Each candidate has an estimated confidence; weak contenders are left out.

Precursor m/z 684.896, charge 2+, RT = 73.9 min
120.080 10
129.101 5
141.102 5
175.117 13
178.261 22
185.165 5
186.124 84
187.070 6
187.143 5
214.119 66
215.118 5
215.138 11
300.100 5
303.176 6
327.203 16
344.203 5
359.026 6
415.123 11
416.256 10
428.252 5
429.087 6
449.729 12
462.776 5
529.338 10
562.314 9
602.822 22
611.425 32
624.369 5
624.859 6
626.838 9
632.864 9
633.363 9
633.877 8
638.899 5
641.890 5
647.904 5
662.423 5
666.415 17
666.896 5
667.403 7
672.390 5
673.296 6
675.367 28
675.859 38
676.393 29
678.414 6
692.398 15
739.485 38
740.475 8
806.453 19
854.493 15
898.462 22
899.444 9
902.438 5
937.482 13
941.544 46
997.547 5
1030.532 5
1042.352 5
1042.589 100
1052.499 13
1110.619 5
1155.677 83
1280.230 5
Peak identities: 175.117 is y1, 186.124 is a2, 187.143 is internal IT-CO, 214.119 is b2, 215.138 is internal IT, 327.203 is b3, 428.252 is b4, 611.425 is y5, 739.485 is y6, 941.544 is y8, 1042.589 is y9, 1155.677 is y10
Matches:
  NVITSDQPILLR [very strong]
Explained intensity: 49%
Cleavages seen: 6 of 11
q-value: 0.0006
Protein: Polymerase delta-interacting protein 3 (POLDIP3, Q9BY77)
Location: 353-364
Taxon: Homo sapiens
Neutral mass: 1367.777 Da
Order not shown by the fragments: N1-V2, S5-D6, P8-L11

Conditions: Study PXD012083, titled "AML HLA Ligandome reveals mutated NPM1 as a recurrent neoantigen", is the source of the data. In terms of species, the sample is from Homo sapiens. Cell lysis, HLA class I capture with W6/32 or HLA-DR capture with L243 on Protein A Sepharose, acetic acid elution, MWCO filtration, C18 StageTip desalting; nanoLC-MS/MS on in-house C18 columns, Orbitrap Elite (patients) or Fusion Lumos (cell lines). Sample details: clinical group: acute myeloid leukemia; extract: HLA-bound peptides (immunoprecipitation). Keep in mind that nobody digested this sample with a protease before measuring it. Frag. method: HCD.